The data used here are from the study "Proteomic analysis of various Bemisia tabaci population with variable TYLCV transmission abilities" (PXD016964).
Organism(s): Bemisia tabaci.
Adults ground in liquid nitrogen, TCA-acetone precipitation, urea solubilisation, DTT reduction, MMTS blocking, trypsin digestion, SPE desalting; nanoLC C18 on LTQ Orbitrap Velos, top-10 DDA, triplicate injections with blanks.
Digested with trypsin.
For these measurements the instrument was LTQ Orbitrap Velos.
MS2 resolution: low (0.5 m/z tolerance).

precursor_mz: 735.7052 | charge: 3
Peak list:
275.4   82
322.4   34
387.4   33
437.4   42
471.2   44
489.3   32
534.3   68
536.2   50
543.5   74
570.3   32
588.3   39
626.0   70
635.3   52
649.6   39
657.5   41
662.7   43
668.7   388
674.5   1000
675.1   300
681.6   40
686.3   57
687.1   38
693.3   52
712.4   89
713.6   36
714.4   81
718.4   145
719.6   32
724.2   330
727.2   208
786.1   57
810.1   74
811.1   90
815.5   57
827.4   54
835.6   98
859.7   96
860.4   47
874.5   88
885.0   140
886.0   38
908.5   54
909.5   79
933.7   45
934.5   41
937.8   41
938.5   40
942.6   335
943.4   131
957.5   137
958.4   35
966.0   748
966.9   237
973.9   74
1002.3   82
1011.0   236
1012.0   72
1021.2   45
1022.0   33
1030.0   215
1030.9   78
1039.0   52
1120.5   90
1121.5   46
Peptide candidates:
1) AIHDVVKEIDEENHWDKK [very high]
Chemical formula: C97H149N27O32
Mass error: +3.4 ppm
Intensity explained: 48%
Bonds covered: 13 of 17
Protein match: Cytochrome b-c1 complex subunit 7 (BEMITA_LOCUS4059, A0A9P0EYU3)
Position in protein: 98-115
Organism: Bemisia tabaci
Residues whose order the peaks leave open: K7-E8, I9-D10, N13-H14
Peak labels: {"y16^3": 674.5, "b16^2": 966.0, "y15^2": 942.6, "y16^2": 1011.0, "b17^2": 1030.0, "y14^2": 885.0, "y13^2": 835.6, "b10": 1120.5, "y17^3": 712.4, "b8-H2O": 874.5, "y2": 275.4, "b14^2": 815.5, "y12^2": 786.1, "y6": 827.4, "b15^2": 908.5, "b6": 635.3, "b5": 536.2, "b10 13C": 1121.5, "y10^2": 657.5}